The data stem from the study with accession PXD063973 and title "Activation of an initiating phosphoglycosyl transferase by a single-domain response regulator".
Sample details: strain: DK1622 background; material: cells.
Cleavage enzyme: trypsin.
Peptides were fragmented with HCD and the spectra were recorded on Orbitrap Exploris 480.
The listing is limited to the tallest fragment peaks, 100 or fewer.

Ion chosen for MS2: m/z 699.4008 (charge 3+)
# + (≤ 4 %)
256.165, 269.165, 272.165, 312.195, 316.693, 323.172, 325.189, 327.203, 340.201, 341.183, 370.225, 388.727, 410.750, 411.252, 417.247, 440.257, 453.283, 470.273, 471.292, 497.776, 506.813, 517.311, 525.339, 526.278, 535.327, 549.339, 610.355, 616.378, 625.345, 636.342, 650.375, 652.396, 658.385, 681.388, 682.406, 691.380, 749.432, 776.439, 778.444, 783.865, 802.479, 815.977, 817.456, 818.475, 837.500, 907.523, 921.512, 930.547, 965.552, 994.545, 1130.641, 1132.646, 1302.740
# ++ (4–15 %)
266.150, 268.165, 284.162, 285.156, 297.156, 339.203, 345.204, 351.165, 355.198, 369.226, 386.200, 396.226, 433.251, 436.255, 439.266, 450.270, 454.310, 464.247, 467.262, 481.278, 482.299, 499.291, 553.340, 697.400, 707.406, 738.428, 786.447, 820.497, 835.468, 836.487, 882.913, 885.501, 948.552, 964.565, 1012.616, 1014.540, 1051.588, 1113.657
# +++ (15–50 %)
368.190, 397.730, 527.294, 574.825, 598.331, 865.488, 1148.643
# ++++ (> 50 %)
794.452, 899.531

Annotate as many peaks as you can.
m/z 266.150: int(PSV-H2O)
m/z 268.165: int(PAV)
m/z 284.162: int(PSV)
m/z 297.156: b(4)
m/z 325.189: int(PVAG)
m/z 339.203: int(APAV)
m/z 340.201: y(7)-H2O^2
m/z 355.198: int(GIPS)
m/z 369.226: y(3)
m/z 388.727: y(8)-H2O^2
m/z 396.226: b(5)
m/z 397.730: y(8)^2
m/z 433.251: y(9)^2
m/z 436.255: int(PAVAP)
m/z 439.266: a(6)
m/z 467.262: b(6)
m/z 470.273: y(4)
m/z 482.299: int(PLTGI)
m/z 527.294: y(5)
m/z 549.339: int(PAVAPL)
m/z 574.825: y(12)^2
m/z 598.331: y(6)
m/z 697.400: y(7)
m/z 776.439: y(8)-H2O
m/z 778.444: b(9)
m/z 794.452: y(8)
m/z 817.456: b(10)-H2O
m/z 835.468: b(10)
m/z 865.488: y(9)
m/z 930.547: b(11)-H2O
m/z 948.552: b(11)
m/z 964.565: y(10)
m/z 1051.588: y(11)
m/z 1130.641: y(12)-H2O
m/z 1132.646: b(13)
m/z 1148.643: y(12)
m/z 1302.740: b(15)

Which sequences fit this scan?
GAPAVAPLTGIPSVAPVAGTPPR (prob. 99%)
Looks chimeric with: TGDNLLQQLELR, 2+, precursor 700.38. Ions: y(3) 417.247, y(5) 658.385, y(6) 786.447, y(7) 899.531, y(8) 1012.616